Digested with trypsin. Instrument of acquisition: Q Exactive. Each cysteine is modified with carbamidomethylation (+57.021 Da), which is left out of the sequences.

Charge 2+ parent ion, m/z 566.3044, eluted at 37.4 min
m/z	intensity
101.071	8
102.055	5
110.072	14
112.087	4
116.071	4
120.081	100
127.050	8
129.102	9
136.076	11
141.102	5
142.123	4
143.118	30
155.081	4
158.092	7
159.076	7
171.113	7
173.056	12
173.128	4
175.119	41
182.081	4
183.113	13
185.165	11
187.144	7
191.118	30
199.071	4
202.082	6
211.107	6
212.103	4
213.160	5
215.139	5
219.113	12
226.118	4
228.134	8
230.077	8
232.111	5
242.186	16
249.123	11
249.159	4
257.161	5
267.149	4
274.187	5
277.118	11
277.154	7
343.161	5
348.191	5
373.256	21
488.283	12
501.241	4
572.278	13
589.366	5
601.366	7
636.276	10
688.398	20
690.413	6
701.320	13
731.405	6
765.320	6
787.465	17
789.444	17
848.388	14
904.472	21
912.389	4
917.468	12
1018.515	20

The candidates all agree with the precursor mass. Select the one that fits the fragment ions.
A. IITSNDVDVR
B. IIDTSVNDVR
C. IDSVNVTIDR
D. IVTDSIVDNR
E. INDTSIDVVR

Answer: E
Totals of matched b and y ions: 4 for A, 3 for B, 2 for C, 3 for D and 11 for E.

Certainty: near certain, 99%
Annotation: 175.119: y1, 904.472: y8, 373.256: y3, 688.398: y6, 1018.515: y9, 789.444: y7, 488.283: y4, 228.134: b2, 158.092: y1-NH3, 601.366: y5, 211.107: b2-NH3, 343.161: b3, 274.187: y2, 257.161: y2-NH3, 112.087: imm R-NH3